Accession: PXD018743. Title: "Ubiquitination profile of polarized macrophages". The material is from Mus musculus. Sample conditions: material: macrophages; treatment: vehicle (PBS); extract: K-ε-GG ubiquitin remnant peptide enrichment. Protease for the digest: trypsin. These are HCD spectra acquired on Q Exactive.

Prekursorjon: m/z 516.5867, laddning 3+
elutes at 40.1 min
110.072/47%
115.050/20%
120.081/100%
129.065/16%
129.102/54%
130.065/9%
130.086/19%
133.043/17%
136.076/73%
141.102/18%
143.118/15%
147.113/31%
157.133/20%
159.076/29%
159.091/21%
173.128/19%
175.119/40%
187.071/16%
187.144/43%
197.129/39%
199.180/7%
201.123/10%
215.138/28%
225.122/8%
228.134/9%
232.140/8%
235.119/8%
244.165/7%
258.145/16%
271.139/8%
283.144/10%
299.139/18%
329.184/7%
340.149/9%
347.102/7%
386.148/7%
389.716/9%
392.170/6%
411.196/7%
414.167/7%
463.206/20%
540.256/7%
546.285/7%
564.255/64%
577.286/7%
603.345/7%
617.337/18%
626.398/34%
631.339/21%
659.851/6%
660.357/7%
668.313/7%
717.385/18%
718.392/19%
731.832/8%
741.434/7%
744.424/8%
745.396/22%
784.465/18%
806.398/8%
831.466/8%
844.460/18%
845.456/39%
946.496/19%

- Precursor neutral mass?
  Evaluating 3 × (m/z − 1.00728) gives 1546.738 Da.

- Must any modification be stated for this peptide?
  Yes. To be listed: a diglycine remnant of ubiquitin on K11.

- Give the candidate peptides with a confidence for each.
  1. AGFYYTGANDK(+114.04)VK - confident, 99%

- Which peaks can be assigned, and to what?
    120.081 Imm-F
  129.065 b2
  129.102 y1-H2O
  130.086 y1-NH3
  136.076 Imm-Y
  147.113 y1
  546.285 y9-H2O++
  603.345 y4
  717.385 y5
  845.456 y7
  946.496 y8